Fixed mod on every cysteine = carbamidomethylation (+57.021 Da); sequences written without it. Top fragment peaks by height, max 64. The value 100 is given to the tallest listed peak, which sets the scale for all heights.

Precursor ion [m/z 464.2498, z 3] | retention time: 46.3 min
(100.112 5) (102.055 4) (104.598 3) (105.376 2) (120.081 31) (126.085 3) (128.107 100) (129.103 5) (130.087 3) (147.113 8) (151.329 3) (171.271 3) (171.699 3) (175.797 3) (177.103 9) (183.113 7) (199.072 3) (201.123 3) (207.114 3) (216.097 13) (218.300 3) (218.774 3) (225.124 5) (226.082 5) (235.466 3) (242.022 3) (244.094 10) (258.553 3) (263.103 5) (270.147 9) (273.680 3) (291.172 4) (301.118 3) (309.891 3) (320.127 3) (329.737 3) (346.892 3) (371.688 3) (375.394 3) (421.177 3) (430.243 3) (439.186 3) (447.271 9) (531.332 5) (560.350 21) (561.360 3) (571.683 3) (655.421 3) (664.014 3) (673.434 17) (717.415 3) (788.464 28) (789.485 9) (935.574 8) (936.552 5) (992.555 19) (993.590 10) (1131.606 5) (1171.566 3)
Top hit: [Acetyl]-INEGFDLLRSGK
Estimated confidence: confident
Molecular formula: C61H99N17O20; Precursor error: +1.7 ppm; Matched intensity: 66%; From protein: Alcohol dehydrogenase 1C (ADH1C, P00326); Protein's organism: Homo sapiens; Residues whose order the peaks leave open: I1-N2, G4-F5, R9-G11
Peaks accounted for: y_1 at 147.11, y_4 at 447.27, y_5 at 560.35, y_6 at 673.43, y_7 at 788.46, y_9 at 992.56, b_2 at 270.15, y_1-H2O at 129.10, y_1-NH3 at 130.09, y_4-NH3 at 430.24, y_6-H2O at 655.42, b_4-NH3 at 439.19, a_1 at 128.11, internal-NE-CO at 216.10, internal-NE-H2O at 226.08, internal-NE at 244.09, internal-FD at 263.10, internal-GFD at 320.13, imm E at 102.06, imm F at 120.08

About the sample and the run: The specimen is from Homo sapiens. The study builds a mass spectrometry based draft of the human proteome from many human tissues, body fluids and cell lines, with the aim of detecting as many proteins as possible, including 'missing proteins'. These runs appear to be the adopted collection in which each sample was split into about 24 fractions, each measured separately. Digestion: trypsin. Fragmentation mode: HCD.